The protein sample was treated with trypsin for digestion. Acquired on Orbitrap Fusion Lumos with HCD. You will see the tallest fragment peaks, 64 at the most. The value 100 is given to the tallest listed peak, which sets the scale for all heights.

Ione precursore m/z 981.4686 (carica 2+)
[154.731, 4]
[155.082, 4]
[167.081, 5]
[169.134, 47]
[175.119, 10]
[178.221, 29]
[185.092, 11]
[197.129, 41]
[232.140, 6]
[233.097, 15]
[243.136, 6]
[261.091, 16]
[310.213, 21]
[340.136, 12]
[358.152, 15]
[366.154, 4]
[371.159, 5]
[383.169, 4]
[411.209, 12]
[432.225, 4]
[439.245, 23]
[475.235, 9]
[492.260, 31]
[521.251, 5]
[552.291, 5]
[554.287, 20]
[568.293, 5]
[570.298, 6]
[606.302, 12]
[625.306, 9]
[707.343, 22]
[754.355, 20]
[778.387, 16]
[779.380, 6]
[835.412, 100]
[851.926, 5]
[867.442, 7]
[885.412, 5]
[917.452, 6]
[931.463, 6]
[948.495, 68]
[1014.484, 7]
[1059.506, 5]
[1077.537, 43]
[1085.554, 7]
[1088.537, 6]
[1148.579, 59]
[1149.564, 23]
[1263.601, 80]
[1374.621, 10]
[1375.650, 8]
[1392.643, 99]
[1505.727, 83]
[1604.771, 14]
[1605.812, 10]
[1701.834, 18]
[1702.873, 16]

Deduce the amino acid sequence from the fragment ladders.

From precursor m/z 981.4686 and charge 2+, the neutral mass comes to 1960.923 Da.

Here is the y series, read from the C-terminus and starting from water plus a proton (19.018):
y1 175.119: +156.101 = R
y2 232.140: +57.021 = G
y4 492.260: +260.120 = a gap (could be L/I + M(+15.99), or P + Y, in either order)
y5 606.302: +114.042 = N
y6 707.343: +101.041 = T
y7 778.387: +71.044 = A
y8 835.412: +57.025 = G
y9 948.495: +113.083 = L/I
y10 1077.537: +129.042 = E
y11 1148.579: +71.042 = A
y12 1263.601: +115.022 = D
y13 1392.643: +129.042 = E
y14 1505.727: +113.084 = L/I
y16 1701.834: +196.107 = a gap (could be P + V, in either order)
From: last y ion; to: whole peptide (MH+); difference: 260.10 = a gap (could be E + M, in either order)

b series, N-terminal end first, starting from the mass of a proton (1.007):
b2 261.091: +260.084 = a gap (could be E + M, in either order)
b 570.298: +309.207 = a stretch of undetermined residues
b 885.412: +315.114 = a gap (could be E + W, in either order)

Partial sequence: [gap 260.084][gap 196.107]LEDAELGATN[gap 260.120]GR. Each L may be isoleucine.

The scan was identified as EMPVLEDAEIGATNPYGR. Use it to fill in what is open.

260.084 Da is EM, whose residues add up to 260.083.
196.107 Da is PV, whose residues add up to 196.121.
260.120 Da is PY, whose residues add up to 260.116.
The peptide's calculated mass is 1960.920 Da.

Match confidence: very strong, 99%
Assigned peaks: y1 at 175.119, y2 at 232.140, y4 at 492.260, y5 at 606.302, y6 at 707.343, y7 at 778.387, y8 at 835.412, y9 at 948.495, y10 at 1077.537, y11 at 1148.579, y12 at 1263.601, y13 at 1392.643, y14 at 1505.727, y15 at 1604.771, y16 at 1701.834, b2 at 261.091, b5 at 570.298, b8 at 885.412, y4-NH3 at 475.235, y9-NH3 at 931.463, y13-H2O at 1374.621, b3-H2O at 340.136, b5-H2O at 552.291, a2 at 233.097, int PV-CO at 169.134, int PV at 197.129, int LE at 243.136, int PVL at 310.213, int PVLED at 554.287